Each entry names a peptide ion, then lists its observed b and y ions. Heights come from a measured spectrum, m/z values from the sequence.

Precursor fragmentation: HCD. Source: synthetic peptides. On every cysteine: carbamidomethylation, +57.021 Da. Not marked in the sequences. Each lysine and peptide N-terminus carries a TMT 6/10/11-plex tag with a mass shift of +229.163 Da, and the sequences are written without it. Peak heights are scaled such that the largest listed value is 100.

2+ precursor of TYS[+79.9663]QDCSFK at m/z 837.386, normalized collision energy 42
331.218	100	b1
376.276	97	y1
494.281	41	b2
523.344	45	y2
610.376	36	y3
770.407	71	y4
885.434	25	y5
1013.492	6	y6

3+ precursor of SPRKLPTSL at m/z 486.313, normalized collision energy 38
132.102	70	y1
219.134	100	y2
285.682	35	b3++
317.202	85	b1
320.182	10	y3
417.234	90	y4
444.292	10	y6++
464.311	15	b4++
520.853	15	b5++
530.318	10	y5
570.356	30	b3
570.869	85	y8++
619.903	15	b7++
887.576	10	y6

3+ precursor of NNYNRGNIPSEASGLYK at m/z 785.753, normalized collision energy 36
344.213	14	b1
376.276	100	y1
446.235	14	b5++
531.768	43	b7++
539.339	71	y2
588.310	43	b8++
590.824	14	y9++
621.319	14	b3
652.423	14	y3
680.352	14	b10++
709.445	57	y4
732.898	14	y12++
735.362	14	b4
744.873	57	b11++
796.477	71	y5
823.908	29	b13++
852.419	43	b14++
867.514	43	y6
908.961	29	b15++
990.492	29	b16++
996.556	14	y7
1006.524	14	y16++
1062.528	14	b7
1083.588	29	y8
1175.612	29	b8
1180.641	86	y9

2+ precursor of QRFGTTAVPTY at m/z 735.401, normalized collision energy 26
182.081	1	y1
283.129	10	y2
380.182	63	y3
460.761	3	b6++
479.250	4	y4
496.280	14	b7++
545.814	63	b8++
594.340	12	b9++
644.864	30	b10++
920.515	2	b6
991.552	10	b7
1090.621	100	b8
1288.721	1	b10

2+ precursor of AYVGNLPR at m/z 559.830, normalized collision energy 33
175.119	24	y1
272.172	31	y2
301.207	41	b1
464.271	24	b2
556.320	24	y5
563.339	22	b3
620.361	19	b4
655.389	21	y6
734.403	100	b5
818.452	34	y7
847.488	81	b6

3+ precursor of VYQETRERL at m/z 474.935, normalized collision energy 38
132.102	4	y1
287.177	4	y4++
288.203	18	y2
329.239	84	b1
337.701	100	y5++
402.222	2	y6++
417.246	20	y3
466.251	2	y7++
492.302	72	b2
503.780	10	b6++
547.783	18	y8++
568.301	16	b7++
620.361	44	b3
749.403	34	b4

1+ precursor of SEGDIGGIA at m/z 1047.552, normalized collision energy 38
317.202	18	b1
446.245	18	b2
503.266	7	b3
618.293	100	b4
731.377	7	b5
788.399	10	b6
845.420	15	b7
958.504	3	b8

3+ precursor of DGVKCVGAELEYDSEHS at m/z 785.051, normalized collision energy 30
243.109	87	y2
345.197	32	b1
372.151	7	y3
429.776	10	b4++
459.183	16	y4
501.287	5	b3
509.791	14	b5++
559.326	26	b6++
574.210	5	y5
587.836	15	b7++
623.355	20	b8++
687.876	65	b9++
737.274	8	y6
744.418	44	b10++
808.940	97	b11++
890.471	17	b12++
947.985	100	b13++
991.501	40	b14++
1004.978	7	y16++
1056.022	73	b15++